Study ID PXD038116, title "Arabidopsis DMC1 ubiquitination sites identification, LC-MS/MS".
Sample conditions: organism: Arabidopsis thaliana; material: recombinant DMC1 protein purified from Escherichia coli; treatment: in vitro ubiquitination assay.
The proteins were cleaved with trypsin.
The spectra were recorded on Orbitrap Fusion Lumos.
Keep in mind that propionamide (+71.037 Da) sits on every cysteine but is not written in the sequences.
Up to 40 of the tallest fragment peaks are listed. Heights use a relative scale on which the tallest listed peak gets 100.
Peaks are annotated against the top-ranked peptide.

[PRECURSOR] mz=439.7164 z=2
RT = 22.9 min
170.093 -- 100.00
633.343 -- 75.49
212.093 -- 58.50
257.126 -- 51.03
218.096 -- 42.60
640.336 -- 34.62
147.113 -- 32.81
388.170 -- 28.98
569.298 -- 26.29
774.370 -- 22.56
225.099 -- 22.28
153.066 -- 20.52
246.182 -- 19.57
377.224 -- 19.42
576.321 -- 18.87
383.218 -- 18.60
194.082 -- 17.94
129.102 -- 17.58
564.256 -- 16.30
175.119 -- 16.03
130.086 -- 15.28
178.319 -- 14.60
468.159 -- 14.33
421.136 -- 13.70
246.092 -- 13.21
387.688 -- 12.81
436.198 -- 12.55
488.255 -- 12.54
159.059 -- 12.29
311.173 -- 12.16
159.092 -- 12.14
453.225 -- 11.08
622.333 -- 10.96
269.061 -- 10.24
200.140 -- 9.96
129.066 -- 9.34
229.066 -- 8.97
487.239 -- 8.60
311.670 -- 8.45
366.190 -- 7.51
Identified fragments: 147.11: y1 +K; 246.18: y2 +V; 377.22: y3 +M; 576.32: y5 +AQ; 633.34: y6 +G; 246.09: b2 +NM; 129.10: y1-H2O; 130.09: y1-NH3; 488.26: y4-NH3; 229.07: b2-NH3; 218.10: a2; 257.13: int. GAQ; 388.17: int. MGAQ
Assignment: NMGAQMVK
Match confidence: firm, 99%
Elemental formula: C35H63N11O11S2
Theoretical neutral mass: 877.4150 Da
Share of listed intensity explained: 40%
Bonds covered: 5 of 7
Residues the ladder does not order: N1-M2, A4-Q5